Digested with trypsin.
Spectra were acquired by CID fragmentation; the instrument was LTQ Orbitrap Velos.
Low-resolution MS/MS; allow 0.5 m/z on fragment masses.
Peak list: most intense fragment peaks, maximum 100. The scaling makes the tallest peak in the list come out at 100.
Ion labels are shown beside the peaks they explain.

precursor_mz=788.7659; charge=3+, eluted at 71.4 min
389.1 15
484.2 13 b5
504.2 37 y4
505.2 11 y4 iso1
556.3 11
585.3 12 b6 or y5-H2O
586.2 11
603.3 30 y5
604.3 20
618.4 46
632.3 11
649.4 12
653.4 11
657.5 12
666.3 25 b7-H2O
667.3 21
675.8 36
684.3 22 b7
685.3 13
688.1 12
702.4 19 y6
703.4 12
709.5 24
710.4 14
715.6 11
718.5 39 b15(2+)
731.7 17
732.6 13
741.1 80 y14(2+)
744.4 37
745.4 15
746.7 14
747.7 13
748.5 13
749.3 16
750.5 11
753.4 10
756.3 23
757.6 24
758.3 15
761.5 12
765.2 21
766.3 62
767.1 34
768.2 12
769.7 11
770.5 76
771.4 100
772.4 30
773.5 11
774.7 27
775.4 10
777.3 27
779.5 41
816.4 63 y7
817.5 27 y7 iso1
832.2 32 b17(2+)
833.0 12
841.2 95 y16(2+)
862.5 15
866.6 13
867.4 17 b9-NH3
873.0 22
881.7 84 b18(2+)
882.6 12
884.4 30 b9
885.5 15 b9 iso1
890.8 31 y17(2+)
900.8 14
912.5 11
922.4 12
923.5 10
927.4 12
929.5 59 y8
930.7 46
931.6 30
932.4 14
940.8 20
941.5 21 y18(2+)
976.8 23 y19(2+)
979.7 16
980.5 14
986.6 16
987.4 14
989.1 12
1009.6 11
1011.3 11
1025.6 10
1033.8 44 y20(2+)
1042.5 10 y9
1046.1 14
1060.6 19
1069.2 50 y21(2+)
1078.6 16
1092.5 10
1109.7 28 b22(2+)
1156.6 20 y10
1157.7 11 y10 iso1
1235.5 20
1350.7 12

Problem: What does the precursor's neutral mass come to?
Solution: A neutral mass of 2363.276 Da follows from (m/z − 1.00728) × 3.

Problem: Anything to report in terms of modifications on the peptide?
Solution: No modifications to list.

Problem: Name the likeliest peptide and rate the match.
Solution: NLANATVVTPAGVNILNVVDNQK, 99%